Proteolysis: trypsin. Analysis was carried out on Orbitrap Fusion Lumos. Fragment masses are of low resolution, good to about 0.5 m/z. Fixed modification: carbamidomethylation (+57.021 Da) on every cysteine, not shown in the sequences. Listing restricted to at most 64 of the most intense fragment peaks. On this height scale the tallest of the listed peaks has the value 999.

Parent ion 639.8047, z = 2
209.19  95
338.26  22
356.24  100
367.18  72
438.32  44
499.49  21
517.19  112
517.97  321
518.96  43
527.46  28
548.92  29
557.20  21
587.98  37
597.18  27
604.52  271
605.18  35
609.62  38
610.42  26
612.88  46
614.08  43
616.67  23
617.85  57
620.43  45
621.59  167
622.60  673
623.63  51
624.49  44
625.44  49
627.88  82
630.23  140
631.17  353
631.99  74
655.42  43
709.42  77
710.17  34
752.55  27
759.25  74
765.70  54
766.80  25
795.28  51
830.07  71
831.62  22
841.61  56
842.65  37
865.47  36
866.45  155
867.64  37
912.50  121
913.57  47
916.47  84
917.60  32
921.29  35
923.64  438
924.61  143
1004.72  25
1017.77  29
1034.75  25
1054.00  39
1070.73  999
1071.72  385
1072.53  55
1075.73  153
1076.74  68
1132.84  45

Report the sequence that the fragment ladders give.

Precursor record: m/z 639.8047 | charge 2+ | neutral mass 1277.595 Da.

y ladder from the C-terminus, baseline water + proton = 19.018:
y 367.18: +348.16 = an unread stretch
y 438.32: +71.14 = A
y 752.55: +314.23 = possibly K/Q + W (order not shown)
y 866.45: +113.90 = N
y 923.64: +57.19 = G
y 1070.73: +147.09 = F
Gap from the last y ion to MH+: 207.87 = possibly A + H (order not shown)

b series from the N-terminal end, starting value H+ (1.007):
b2 209.19: +208.18 = possibly A + H (order not shown)
b3 356.24: +147.05 = F
b5 527.46: +171.22 = possibly G + N (order not shown)
b6 655.42: +127.96 = K/Q
b7 841.61: +186.19 = W
b8 912.50: +70.89 = A
b9 1075.73: +163.23 = Y
From the last b ion to the whole peptide (MH+ - H2O): 184.86 = possibly A + N, or G + K/Q (order not shown)

That gives <gap 208.18>FGN(K/Q)WAY<gap 184.86>; these steps do not settle the rest.

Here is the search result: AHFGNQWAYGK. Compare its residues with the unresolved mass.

AH accounts for the 208.18 gap (calc. 208.096).
GK accounts for the 184.86 gap (calc. 185.116).
The whole peptide comes to 1277.594 Da, against 1277.595 measured.

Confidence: 99%
Explained peaks: 209.19 b2, 338.26 b3-H2O, 356.24 b3, 367.18 y3, 438.32 y4, 527.46 b5, 604.52 y10^2, 631.17 p-H2O^2, 655.42 b6, 752.55 y6, 841.61 b7, 842.65 b7 iso1, 866.45 y7, 867.64 y7 iso1, 912.50 b8, 913.57 b8 iso1, 923.64 y8, 924.61 y8 iso1, 1070.73 y9, 1071.72 y9 iso1, 1075.73 b9, 1076.74 b9 iso1